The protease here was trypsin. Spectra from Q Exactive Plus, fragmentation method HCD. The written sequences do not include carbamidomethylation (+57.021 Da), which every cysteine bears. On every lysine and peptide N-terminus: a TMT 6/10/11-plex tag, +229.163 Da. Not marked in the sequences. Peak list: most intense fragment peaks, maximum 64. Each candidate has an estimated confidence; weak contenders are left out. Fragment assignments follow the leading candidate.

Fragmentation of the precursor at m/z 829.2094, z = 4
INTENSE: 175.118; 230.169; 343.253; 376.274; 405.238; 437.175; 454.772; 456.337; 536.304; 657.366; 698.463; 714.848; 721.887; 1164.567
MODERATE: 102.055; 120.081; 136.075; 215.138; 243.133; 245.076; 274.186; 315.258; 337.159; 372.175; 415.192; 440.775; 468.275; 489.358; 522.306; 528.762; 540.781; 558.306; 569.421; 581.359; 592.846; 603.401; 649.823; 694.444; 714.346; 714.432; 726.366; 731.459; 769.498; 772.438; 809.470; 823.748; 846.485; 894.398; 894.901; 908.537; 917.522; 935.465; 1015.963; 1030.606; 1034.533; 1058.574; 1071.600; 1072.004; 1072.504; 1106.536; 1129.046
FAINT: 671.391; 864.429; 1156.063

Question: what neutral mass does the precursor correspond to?
3312.808 Da, the result of (m/z minus 1.00728) times 4.

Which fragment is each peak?
mz,ion
376.274,y1 +K
489.358,y2 +L
603.401,y3 +N
731.459,y4 +Q
846.485,y5 +D
917.522,y6 +A
1030.606,y7 +L
468.275,b2 +TH
581.359,b3 +L
694.444,b4 +I
809.470,b5 +D
405.238,b5++
908.537,b6 +V
454.772,b6++
1071.600,b7 +Y
536.304,b7++
592.846,b8++ +L
657.366,b9++ +E
721.887,b10++ +E
714.432,y4-NH3
215.138,internal LT
243.133,internal LE
372.175,internal LEE
102.055,imm(E)
136.075,imm(Y)
230.169,whole tag

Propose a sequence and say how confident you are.
THLIDVYLEELTTVGGAELLADQNLK, very high

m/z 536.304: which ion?
The ion at m/z 536.304 is b7++, corresponding to the first 7 residues (THLIDVY), charge 2+.

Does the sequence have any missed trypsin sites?
Missed cleavages: none.

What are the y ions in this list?
y1, y2, y3, y4, y5, y6 and y7.